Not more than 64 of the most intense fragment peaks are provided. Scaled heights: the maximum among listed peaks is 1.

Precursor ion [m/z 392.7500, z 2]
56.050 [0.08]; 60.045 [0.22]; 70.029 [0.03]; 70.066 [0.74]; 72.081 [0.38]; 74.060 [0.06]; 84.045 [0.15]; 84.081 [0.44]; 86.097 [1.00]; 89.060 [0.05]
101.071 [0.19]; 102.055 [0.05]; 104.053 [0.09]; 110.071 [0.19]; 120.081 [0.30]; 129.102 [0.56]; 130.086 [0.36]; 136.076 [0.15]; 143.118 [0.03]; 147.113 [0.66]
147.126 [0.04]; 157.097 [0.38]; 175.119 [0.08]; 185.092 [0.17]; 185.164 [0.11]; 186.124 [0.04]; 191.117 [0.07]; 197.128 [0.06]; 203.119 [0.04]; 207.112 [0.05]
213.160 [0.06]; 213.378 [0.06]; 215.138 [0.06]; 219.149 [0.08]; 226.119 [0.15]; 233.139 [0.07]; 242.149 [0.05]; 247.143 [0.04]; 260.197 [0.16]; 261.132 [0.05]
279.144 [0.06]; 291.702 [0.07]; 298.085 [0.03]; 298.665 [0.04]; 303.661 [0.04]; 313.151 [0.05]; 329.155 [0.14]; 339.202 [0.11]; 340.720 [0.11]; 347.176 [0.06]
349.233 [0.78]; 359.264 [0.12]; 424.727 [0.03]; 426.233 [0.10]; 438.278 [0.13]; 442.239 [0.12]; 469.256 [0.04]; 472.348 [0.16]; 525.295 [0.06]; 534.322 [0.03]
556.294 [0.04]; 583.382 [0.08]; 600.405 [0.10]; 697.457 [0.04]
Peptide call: SPQIVIK [99%]
PTMs: none
Calculated mass: 783.4854 Da
Mass error: +0.0 ppm
Backbone bonds with an ion: 6 of 6
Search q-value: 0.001
Precursor neutral mass: 783.485 Da
Cleavage: one end was not made by the enzyme
Annotated peaks: imm L/I at 86.097, y6++ at 349.233, imm P at 70.066, y1 at 147.113, y1-H2O at 129.102, imm K-NH3 at 84.081, imm V at 72.081, a2 at 157.097, y1-NH3 at 130.086, a1 at 60.045, imm Q at 101.071, b2 at 185.092, y4 at 472.348, y2 at 260.197, imm Q-NH3 at 84.045, int(PQ) at 226.119, y3 at 359.264, int(PQI) at 339.202, y6-NH3++ at 340.720, int(IV-CO) at 185.164, y5 at 600.405, b4 at 426.233, y5-NH3 at 583.382, int(IV) at 213.160, int(QI) at 242.149, b3 at 313.151, y6 at 697.457

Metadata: Sample origin: Maribacter sp. MAR_2009_72. The sample: strain: MAR_2009_72 (DSM 29384); material: cells; medium: HaHa_100V with 0.3 g/L casamino acids; treatment: galactose; dose: 2 g/L; time: harvest at OD600 0.25. The proteins underwent trypsin digestion. Run on Q Exactive HF, fragmented with HCD.